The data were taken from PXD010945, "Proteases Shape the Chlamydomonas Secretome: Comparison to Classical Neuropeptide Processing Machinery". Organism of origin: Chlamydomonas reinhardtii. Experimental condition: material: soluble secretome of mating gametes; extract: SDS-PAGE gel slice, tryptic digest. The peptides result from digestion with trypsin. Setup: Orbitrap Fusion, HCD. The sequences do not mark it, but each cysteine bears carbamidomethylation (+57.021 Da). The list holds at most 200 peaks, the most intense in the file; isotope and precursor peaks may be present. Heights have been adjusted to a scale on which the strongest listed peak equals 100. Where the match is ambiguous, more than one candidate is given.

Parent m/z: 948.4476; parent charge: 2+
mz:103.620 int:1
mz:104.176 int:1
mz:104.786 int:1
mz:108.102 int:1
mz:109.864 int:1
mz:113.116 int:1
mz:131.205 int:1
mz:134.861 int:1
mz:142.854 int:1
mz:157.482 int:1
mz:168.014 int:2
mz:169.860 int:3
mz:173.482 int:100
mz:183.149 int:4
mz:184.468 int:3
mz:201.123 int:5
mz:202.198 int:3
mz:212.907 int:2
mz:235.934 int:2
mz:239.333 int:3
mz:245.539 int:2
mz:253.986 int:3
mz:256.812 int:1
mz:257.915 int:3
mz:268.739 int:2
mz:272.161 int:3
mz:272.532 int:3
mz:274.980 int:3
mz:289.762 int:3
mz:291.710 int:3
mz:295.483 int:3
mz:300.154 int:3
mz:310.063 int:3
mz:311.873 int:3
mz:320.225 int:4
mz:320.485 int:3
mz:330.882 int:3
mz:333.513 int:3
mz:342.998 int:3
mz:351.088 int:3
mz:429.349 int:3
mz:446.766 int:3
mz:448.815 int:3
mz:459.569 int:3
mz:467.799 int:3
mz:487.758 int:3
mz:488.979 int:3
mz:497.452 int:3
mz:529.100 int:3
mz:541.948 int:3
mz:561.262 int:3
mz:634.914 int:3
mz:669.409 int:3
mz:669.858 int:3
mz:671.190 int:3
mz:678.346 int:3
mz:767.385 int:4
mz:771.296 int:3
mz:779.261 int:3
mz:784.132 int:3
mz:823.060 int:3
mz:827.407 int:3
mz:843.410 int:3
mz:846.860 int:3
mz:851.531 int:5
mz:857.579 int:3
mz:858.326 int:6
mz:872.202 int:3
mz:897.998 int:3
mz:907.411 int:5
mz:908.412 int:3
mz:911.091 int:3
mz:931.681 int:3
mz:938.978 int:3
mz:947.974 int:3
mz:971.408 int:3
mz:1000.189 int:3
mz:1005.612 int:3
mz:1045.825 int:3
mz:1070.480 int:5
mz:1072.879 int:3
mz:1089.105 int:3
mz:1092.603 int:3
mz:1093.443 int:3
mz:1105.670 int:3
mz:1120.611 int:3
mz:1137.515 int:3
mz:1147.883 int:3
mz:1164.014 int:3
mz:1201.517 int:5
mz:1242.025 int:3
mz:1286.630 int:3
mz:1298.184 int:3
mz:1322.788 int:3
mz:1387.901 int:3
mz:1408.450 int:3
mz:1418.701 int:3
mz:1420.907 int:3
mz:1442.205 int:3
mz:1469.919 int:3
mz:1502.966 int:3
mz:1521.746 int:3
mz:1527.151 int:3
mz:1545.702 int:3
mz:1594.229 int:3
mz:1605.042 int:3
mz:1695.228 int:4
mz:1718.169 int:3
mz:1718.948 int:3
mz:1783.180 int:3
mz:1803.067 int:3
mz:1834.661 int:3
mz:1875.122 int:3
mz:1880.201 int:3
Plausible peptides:
* DLANPLAMVLSAAM(ox)M(ox)CR (0.90)
Chemical formula: C77H134N22O25S4
Cleavages seen: 6 of 16
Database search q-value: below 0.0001
Protein match: 3-isopropylmalate dehydrogenase (CHLRE_07g325400v5, A8I7N8)
Protein positions: 331-347
Species: Chlamydomonas reinhardtii
Observed mass: 1894.881 Da
Residues the ladder does not order: D1-A3, N4-A7, A12-R17
Marked peaks: y6 771.296, y7 858.326, y8 971.408, y9 1070.480, y10 1201.517, b3 300.154, y8-CH4SO 907.411, y10-CH4SO 1137.515, y13-CH4SO 1418.701, b7-NH3 678.346, a2 201.123, a3 272.161, y8-CH4SO isotope 908.412